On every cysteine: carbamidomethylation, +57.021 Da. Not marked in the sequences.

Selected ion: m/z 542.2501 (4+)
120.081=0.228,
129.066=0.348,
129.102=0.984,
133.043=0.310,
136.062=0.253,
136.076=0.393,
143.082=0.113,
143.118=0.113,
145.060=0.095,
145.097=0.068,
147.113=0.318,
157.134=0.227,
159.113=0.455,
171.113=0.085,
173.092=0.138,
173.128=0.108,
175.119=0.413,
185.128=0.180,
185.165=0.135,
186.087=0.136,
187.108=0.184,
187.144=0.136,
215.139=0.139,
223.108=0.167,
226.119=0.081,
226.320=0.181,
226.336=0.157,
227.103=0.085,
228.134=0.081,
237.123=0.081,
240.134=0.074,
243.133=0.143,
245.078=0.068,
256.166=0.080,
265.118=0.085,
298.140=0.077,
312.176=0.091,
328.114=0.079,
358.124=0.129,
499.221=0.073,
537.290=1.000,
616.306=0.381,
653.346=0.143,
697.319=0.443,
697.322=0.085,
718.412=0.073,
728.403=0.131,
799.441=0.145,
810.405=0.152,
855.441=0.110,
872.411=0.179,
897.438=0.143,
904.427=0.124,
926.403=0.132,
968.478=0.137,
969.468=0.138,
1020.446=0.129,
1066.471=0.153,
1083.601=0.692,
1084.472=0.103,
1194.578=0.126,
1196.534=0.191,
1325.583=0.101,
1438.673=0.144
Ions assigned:
175.119  y1+ +R
312.176  y2+ +H
537.290  y4+ +PQ
697.319  y5+ +C
810.405  y6+ +L
897.438  y7+ +S
968.478  y8+ +A
1194.578  y10+ +PE
129.066  b2+ +AG
186.087  b3+ +G
298.140  internal PEA
133.043  imm C(cam)
136.076  imm Y
Candidate sequences:
  AGGSPASYHGSPEASLCPQHR [confident, 99%]
Mods: only the fixed ones
Molecular formula: C90H136N30O31S
Theoretical neutral mass: 2164.9708 Da
Error: +0.2 ppm
Cleavages seen: 10 of 20
From protein: Epsin 2 (Epn2, F1LQ45)
Residues: 189-209
Species: Rattus norvegicus
Measured neutral mass: 2164.971 Da
Order not fixed by the main ion series: A1-G2, S4-S11, P12-E13, P18-Q19

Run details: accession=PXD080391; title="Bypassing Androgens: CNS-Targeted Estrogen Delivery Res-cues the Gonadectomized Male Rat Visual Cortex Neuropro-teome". The analysed material came from Rattus norvegicus. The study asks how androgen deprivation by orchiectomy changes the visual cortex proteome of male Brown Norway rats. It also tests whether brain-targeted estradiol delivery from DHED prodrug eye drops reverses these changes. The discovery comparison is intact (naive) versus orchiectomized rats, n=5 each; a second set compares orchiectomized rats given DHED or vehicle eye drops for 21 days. Visual cortex homogenized in 8 M urea, reduced, alkylated, trypsin digested, C18 cleanup; nanoLC on PepMap Neo C18 with Orbitrap Exploris 480, positive mode, DDA (90 min gradient) and DIA (60 min, variable 8 m/z windows). Conditions of this sample: strain: Brown Norway; material: visual cortex; treatment: orchiectomy. The proteins had been digested by trypsin. The experiment used Orbitrap Exploris 480 as its mass spectrometer.